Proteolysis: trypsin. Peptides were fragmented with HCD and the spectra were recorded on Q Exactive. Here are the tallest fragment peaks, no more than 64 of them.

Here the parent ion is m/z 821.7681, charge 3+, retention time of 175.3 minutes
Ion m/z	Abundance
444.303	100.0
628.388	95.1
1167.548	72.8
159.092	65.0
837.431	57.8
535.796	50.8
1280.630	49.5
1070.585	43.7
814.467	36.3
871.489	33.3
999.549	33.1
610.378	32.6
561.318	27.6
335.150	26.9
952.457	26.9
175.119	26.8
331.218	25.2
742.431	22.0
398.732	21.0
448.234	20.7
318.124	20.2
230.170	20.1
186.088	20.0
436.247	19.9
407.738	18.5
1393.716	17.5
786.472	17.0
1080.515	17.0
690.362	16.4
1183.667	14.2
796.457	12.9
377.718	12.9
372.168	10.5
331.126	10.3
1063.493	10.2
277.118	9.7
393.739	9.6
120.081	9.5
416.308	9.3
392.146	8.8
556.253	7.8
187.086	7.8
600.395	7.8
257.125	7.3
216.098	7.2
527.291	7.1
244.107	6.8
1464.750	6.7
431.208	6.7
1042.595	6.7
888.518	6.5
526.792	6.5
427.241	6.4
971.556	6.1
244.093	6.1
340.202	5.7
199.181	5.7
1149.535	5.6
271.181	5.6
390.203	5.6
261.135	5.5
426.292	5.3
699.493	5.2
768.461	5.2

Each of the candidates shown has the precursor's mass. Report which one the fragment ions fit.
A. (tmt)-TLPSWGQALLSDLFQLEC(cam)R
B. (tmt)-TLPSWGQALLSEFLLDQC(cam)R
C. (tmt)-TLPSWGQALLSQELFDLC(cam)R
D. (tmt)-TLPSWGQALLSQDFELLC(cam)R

Select D ((tmt)-TLPSWGQALLSQDFELLC(cam)R).

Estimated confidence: near certain, 99%
Annotation:
444.303 b_2+
628.388 b_4+
1167.548 y_9+
159.092 imm W
837.431 y_6+
1280.630 y_10+
1070.585 b_8+
814.467 b_5+
871.489 b_6+
999.549 b_7+
610.378 b_4-H2O+
561.318 y_4+
335.150 y_2+
952.457 y_7+
175.119 y_1+
331.218 b_1+
448.234 y_3+
318.124 y_2-NH3+
230.170 tag ion
186.088 internal GQ
1393.716 y_11+
786.472 a_5+
1080.515 y_8+
690.362 y_5+
1183.667 b_9+
796.457 b_5-H2O+
372.168 internal WGQ
331.126 internal SQD
1063.493 y_8-NH3+
277.118 internal FE
120.081 imm F
416.308 a_2+
392.146 internal DFE
556.253 internal PSWGQ
600.395 a_4+
257.125 internal GQA
216.098 internal SQ
244.107 internal WG
1464.750 y_12+
431.208 y_3-NH3+
1042.595 a_8+
971.556 a_7+
244.093 internal QD
1149.535 y_9-H2O+
390.203 internal FEL
426.292 b_2-H2O+